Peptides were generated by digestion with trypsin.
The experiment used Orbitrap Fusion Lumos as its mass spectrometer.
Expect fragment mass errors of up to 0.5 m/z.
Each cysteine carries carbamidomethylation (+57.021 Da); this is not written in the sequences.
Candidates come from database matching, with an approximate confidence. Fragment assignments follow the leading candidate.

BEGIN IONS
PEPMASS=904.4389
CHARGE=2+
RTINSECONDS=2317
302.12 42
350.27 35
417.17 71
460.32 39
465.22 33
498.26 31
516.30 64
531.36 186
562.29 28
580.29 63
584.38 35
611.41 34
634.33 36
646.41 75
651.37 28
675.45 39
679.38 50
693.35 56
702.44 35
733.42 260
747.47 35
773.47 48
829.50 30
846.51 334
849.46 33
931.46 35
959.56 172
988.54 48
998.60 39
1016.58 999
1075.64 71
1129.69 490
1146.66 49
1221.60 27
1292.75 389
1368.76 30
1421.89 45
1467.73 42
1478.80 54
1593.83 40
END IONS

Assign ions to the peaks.
a3 at 302.12, y4 at 460.32, b5-H2O at 498.26, b5 at 516.30, y5 at 531.36, y6 at 646.41, a6 at 651.37, b6 at 679.38, y13-H2O(2+) at 702.44, y7 at 733.42, y8-NH3 at 829.50, y8 at 846.51, b8 at 849.46, y9 at 959.56, y10-H2O at 998.60, y10 at 1016.58, b10 at 1075.64, y11 at 1129.69, y12 at 1292.75, y13 at 1421.89, y14 at 1478.80, y15 at 1593.83

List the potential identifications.
VDDGEYLGLLSDAGLDR
Estimated probability: 99%

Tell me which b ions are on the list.
b5, b6, b8 and b10.

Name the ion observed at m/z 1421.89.
m/z 1421.89 corresponds to y13, i.e. the last 13 residues (EYLGLLSDAGLDR), charge 1+.

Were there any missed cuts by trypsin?
The peptide contains none.